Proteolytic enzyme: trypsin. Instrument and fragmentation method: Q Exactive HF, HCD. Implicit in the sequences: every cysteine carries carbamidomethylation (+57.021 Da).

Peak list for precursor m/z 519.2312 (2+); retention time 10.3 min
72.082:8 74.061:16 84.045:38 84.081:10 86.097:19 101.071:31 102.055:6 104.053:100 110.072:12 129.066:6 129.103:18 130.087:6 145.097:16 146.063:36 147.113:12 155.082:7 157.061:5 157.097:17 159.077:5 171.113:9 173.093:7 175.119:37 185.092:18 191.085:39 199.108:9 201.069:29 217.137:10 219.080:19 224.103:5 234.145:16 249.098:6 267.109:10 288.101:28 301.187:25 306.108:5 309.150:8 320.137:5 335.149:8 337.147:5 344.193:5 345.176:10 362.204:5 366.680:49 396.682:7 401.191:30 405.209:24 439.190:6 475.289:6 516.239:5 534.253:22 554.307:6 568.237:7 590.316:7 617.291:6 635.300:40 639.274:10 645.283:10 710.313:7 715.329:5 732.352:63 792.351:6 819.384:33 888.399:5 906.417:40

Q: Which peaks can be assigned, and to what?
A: 175.119 y1; 405.209 y3; 534.253 y4; 635.300 y5; 732.352 y6; 366.680 y6^2+; 819.384 y7; 906.417 y8; 219.080 b2; 306.108 b3; 516.239 y4-H2O; 617.291 y5-H2O; 309.150 y5-H2O^2+; 715.329 y6-NH3; 401.191 y7-H2O^2+; 888.399 y8-H2O; 201.069 b2-H2O; 288.101 b3-H2O; 191.085 a2; 157.097 internal SP-CO; 171.113 internal PT-CO; 185.092 internal SP; 199.108 internal PT; 74.061 Imm-T; 84.045 Imm-E-H2O; 102.055 Imm-E; 104.053 Imm-M

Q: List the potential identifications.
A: MSSPTETER 99%

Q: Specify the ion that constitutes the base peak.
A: The ion at m/z 104.053 is Imm-M, corresponding to the immonium ion of methionine.

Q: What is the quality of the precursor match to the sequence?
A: Expected m/z 519.2320; deviation -1.6 ppm.

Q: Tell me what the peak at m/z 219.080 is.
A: The peak at m/z 219.080 comes from b2, that is, the first 2 residues (MS), charge 1+.